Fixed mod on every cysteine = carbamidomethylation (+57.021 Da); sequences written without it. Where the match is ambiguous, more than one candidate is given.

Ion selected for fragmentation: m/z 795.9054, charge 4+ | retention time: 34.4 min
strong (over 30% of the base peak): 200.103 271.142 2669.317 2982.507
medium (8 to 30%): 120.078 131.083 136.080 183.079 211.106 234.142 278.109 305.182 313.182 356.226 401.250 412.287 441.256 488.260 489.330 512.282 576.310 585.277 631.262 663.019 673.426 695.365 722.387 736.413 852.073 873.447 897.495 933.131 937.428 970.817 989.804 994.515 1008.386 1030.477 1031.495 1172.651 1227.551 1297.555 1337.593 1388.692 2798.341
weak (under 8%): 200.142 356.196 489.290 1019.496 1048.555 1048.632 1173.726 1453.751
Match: AQALQVQYNKYQEDISEFQSHLAALASK (good, 90%)
Molecular formula: C141H218N38O46 | Theoretical neutral mass: 3179.5887 Da | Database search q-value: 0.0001 | Neutral mass: 3179.592 Da | Residues whose order the peaks leave open: A1-Q2, V6-Q12, E13-I15, S16-E17, F18-H21, L22-L25, S27-K28
Identified fragments:
120.078: imm(F)
183.079: b(2)-NH3+
200.103: b(2)+
234.142: y(2)+
271.142: b(3)+
305.182: y(3)+
356.196: int. QVQ
512.282: b(5)+
673.426: y(7)+
722.387: b(7)-NH3+
873.447: y(16)++
933.131: y(24)+++
970.817: y(25)+++
994.515: y(26)+++
1172.651: y(11)+
1388.692: y(13)+
2669.317: y(23)+

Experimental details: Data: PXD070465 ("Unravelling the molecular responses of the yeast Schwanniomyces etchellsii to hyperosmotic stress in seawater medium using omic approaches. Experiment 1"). Sample conditions: organism: Schwanniomyces etchellsii; strain: CECT 11406; material: yeast cells. Protease used: trypsin. What were the spectra measured on? TripleTOF 6600+.